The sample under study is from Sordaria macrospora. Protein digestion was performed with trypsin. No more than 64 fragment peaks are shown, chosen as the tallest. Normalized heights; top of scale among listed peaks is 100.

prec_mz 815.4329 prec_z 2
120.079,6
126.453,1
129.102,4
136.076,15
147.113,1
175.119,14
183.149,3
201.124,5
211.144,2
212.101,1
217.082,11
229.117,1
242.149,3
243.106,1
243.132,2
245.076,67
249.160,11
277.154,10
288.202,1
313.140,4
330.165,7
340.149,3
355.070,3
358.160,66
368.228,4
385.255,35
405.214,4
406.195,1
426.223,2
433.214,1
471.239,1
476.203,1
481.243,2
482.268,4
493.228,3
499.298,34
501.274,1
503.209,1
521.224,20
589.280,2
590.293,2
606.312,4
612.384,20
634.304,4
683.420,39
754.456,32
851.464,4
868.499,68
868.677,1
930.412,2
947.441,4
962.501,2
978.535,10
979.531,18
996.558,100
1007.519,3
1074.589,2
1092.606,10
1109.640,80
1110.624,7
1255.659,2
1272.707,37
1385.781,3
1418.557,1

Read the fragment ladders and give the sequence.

The precursor sits at m/z 815.4329 with charge 2+, so the neutral mass is 1628.851 Da.

Reading the y ions from the C-terminus, with water plus a proton (19.018) as the start:
y1 175.119: +156.101 = R
y2 288.202: +113.083 = L/I
y3 385.255: +97.053 = P
y4 499.298: +114.043 = N
y5 612.384: +113.086 = L/I
y6 683.420: +71.036 = A
y7 754.456: +71.036 = A
y8 868.499: +114.043 = N
y9 996.558: +128.059 = Q
y10 1109.640: +113.082 = L/I
y11 1272.707: +163.067 = Y
y12 1385.781: +113.074 = L/I
From: last y ion; to: whole peptide (MH+); difference: 244.08 = a gap that could be D + E, or M(+15.99) + P

b fragments, read from the N-terminus, starting with one proton (1.007):
b2 245.076: +244.069 = a gap that could be D + E, or M(+15.99) + P
b3 358.160: +113.084 = L/I
b4 521.224: +163.064 = Y
b5 634.304: +113.080 = L/I
b? 947.441: +313.137 = an unread stretch

These steps get as far as <244.069>LYLQNAALNPLR, leaving the gaps open. Leu and Ile weigh the same, so both are written L.

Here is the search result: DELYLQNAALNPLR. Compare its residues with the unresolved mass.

- DE: calculated 244.070, observed 244.069
The whole peptide comes to 1628.852 Da, against 1628.851 measured.

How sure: 99%
Peak labels: 175.119 -> y1 +R, 288.202 -> y2 +L, 385.255 -> y3 +P, 499.298 -> y4 +N, 612.384 -> y5 +L, 683.420 -> y6 +A, 754.456 -> y7 +A, 868.499 -> y8 +N, 996.558 -> y9 +Q, 1109.640 -> y10 +L, 1272.707 -> y11 +Y, 1385.781 -> y12 +L, 245.076 -> b2 +DE, 358.160 -> b3 +L, 521.224 -> b4 +Y, 634.304 -> b5 +L, 947.441 -> b8 +QNA, 368.228 -> y3-17, 482.268 -> y4-17, 851.464 -> y8-17, 979.531 -> y9-17, 1092.606 -> y10-17, 340.149 -> b3-18, 503.209 -> b4-18, 930.412 -> b8-17, 217.082 -> a2, 330.165 -> a3, 493.228 -> a4, 606.312 -> a5, 183.149 -> PL-28 internal, 211.144 -> PL internal, 212.101 -> NP internal, 242.149 -> LQ internal, 243.106 -> QN internal, 243.132 -> EL internal, 249.160 -> LY-28 internal, 277.154 -> LY internal, 405.214 -> YLQ internal, 406.195 -> ELY internal, 136.076 -> imm. Y